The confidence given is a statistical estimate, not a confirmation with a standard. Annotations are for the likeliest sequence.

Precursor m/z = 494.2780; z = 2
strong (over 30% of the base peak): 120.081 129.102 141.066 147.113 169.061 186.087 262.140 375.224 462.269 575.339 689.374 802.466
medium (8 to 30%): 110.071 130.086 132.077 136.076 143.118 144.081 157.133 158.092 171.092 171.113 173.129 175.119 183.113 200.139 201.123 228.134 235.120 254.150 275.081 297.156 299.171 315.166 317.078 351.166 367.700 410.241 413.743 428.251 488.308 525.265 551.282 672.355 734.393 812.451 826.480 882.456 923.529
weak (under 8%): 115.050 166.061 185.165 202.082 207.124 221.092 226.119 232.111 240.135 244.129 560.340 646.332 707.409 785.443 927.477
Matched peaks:
129.102  y1-H2O
130.086  y1-NH3
147.113  y1
158.092  a2
169.061  b2-NH3
173.129  SL-CO internal
183.113  SL-H2O internal
186.087  b2
200.139  NL-CO internal
201.123  SL internal
202.082  NS internal
228.134  NL internal
244.129  y2-H2O
262.140  y2
297.156  LNS-H2O internal
299.171  b3
315.166  LNS internal
375.224  y3
428.251  LNSL internal
488.308  y4
575.339  y5
672.355  y6-NH3
785.443  y7-NH3
802.466  y7
Peptide candidates: {"ANLNSLLDK": "99%"}
Modified residues: none; Formula: C42H74N12O15; Calculated mass: 986.5397 Da; Share of listed intensity explained: 52%; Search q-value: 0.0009; Neutral mass: 986.541 Da; Order not shown by the fragments: A1-N2

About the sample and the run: enzyme=trypsin. The peptide ions were fragmented by HCD; the mass spectrometer was Orbitrap Exploris 480.